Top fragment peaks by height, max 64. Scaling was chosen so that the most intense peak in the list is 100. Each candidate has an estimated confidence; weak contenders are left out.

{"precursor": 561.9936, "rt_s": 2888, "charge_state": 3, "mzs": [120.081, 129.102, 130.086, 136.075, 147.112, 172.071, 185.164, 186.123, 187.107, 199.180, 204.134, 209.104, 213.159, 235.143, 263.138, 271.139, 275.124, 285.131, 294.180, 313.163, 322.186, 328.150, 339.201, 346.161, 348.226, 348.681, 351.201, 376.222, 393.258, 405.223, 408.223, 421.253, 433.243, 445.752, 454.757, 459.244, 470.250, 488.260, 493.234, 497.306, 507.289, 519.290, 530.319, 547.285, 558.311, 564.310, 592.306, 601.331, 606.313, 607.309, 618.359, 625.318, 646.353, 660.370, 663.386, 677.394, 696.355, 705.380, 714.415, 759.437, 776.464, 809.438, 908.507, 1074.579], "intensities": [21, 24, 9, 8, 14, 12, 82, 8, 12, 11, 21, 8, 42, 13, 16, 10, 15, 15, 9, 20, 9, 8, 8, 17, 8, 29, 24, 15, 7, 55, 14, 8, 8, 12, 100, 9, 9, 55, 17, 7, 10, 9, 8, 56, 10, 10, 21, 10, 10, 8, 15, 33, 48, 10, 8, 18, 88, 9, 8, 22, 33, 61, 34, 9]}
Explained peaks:
mz,ion
120.081,immonium F
129.102,y1-H2O
130.086,y1-NH3
147.112,y1
209.104,b2
322.186,b3
339.201,y6 2+
445.752,b8-H2O 2+
454.757,b8 2+
547.285,y5-NH3
564.310,y5
660.370,y6-NH3
677.394,y6
759.437,y7-NH3
776.464,y7
908.507,b8
Sequences that fit:
- HALSIWLSVIVFGNK: 0.85
Modifications: none; Calculated mass: 1682.9508 Da; Explained intensity: 29%; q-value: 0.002; Protein match: Solute carrier family 35 member E2B (SLC35E2B, P0CK96)

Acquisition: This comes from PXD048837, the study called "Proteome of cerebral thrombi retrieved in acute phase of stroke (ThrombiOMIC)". Material from Homo sapiens was analysed. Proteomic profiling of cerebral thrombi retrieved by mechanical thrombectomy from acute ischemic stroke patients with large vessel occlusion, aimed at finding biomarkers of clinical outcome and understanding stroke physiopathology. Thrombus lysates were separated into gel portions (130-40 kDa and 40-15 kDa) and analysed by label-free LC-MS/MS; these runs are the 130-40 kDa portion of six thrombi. Protein digestion was performed with trypsin. The spectra come from Q Exactive, and fragmentation was by HCD.